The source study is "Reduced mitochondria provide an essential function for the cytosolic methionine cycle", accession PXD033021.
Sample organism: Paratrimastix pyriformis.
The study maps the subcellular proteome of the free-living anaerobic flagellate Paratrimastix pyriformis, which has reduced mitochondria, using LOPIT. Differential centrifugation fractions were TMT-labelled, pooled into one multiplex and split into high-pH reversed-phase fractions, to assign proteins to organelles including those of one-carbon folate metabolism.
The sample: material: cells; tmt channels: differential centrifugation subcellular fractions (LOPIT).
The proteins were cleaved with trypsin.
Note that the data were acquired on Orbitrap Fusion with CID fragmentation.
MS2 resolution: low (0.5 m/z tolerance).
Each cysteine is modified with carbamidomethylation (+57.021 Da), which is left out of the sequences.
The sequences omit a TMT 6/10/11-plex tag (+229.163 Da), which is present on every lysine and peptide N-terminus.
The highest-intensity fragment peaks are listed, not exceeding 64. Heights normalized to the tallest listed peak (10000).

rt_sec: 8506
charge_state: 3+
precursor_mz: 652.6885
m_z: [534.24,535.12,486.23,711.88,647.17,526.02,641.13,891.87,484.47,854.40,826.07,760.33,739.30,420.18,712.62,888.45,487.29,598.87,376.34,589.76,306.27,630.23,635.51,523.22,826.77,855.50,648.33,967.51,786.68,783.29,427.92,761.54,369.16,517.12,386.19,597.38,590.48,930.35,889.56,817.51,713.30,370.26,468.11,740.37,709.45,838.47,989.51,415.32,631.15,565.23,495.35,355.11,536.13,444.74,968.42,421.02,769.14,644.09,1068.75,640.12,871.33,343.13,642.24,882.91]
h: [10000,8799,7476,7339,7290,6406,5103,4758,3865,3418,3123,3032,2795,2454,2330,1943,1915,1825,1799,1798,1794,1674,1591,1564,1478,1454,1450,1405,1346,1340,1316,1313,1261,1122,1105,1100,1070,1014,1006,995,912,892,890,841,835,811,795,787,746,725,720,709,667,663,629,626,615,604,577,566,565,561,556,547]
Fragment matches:
415.32	b2
420.18	y3
421.02	y3 isotope
444.74	y7++
484.47	b8++
486.23	b3
487.29	b3 isotope
495.35	y8++
526.02	b9-H2O++
534.24	y4
565.23	b4-H2O
589.76	b10-H2O++
598.87	b10++
630.23	y5-NH3
631.15	y5-NH3 isotope
711.88	b12++
739.30	b6
740.37	b6 isotope
760.33	y6
769.14	b13++
826.07	b14++
854.40	b7
855.50	b7 isotope
871.33	y7-NH3
888.45	y7
889.56	y7 isotope
891.87	b15++
967.51	b8
968.42	b8 isotope
989.51	y8
Interpretation: NAAPGVDLTQLLNNMR
Confidence: 0.99
Also possible: none found
Molecular formula: C80[13C]4H143N24[15N]O26S
Precursor error: -1.3 ppm
Bond coverage: 11 of 15
Organism: Homo sapiens
Specificity: one end was not made by the enzyme